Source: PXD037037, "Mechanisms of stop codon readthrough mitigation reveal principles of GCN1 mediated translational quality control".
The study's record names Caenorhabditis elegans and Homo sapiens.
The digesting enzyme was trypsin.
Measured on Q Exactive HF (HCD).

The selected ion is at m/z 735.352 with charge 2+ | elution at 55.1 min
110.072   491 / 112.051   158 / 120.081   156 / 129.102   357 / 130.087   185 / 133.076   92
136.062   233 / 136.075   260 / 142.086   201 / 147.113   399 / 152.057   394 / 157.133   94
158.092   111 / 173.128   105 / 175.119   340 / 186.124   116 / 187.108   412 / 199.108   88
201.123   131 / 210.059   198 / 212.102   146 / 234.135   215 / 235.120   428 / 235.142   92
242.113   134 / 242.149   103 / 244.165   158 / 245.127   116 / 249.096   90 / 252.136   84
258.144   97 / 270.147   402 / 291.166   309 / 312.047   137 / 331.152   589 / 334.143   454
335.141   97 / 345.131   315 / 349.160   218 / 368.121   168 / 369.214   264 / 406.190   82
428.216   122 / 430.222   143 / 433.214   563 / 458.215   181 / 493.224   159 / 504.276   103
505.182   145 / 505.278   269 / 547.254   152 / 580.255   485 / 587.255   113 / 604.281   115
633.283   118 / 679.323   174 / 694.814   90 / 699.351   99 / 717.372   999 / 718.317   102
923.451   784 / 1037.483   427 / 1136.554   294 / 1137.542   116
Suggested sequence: M[+15.9949]K[+58.0055]VNPFVSSDSGK
Confidence: 0.75
Not ruled out: none in contention
Marked peaks:
imm F: 120.081
y(1)-H2O: 129.102
y(1)-NH3: 130.087
y(1): 147.113
y(2)-H2O: 186.124
y(2)-NH3: 187.108
b(2)-CH4SO: 270.147
y(3): 291.166
b(2): 334.143
b(3)-CH4SO: 369.214
y(4): 406.190
b(3): 433.214
y(5): 493.224
b(4): 547.254
y(6): 580.255
int PFVSSD: 633.283
y(7): 679.323
y(9): 923.451
y(10): 1037.483
y(11): 1136.554